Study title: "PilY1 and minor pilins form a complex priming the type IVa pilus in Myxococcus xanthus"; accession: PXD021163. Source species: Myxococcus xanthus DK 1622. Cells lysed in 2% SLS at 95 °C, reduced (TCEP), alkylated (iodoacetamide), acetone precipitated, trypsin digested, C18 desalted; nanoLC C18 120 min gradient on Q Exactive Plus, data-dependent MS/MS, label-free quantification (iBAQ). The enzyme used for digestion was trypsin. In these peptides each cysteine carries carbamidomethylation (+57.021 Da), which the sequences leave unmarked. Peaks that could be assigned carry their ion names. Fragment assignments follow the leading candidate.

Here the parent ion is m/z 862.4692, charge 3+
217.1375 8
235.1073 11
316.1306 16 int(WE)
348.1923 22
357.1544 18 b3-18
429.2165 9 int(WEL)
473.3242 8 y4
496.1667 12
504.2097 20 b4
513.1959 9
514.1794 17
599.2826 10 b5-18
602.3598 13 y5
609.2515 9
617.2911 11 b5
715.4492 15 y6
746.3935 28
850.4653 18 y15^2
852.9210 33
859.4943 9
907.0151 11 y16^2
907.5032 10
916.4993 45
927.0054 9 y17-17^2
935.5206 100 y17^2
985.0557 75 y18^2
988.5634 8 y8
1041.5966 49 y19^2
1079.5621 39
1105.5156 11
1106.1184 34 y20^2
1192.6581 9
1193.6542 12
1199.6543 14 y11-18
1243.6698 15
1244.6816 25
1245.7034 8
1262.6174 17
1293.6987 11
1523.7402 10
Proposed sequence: TSWELVGIRPTQAGTCIIEAVKR (90%)
Modifications: only the fixed ones | Elemental formula: C113H189N33O34S | Precursor mass error: +2.4 ppm | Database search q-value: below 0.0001 | Taxon: Myxococcus xanthus | Neutral mass: 2584.386 Da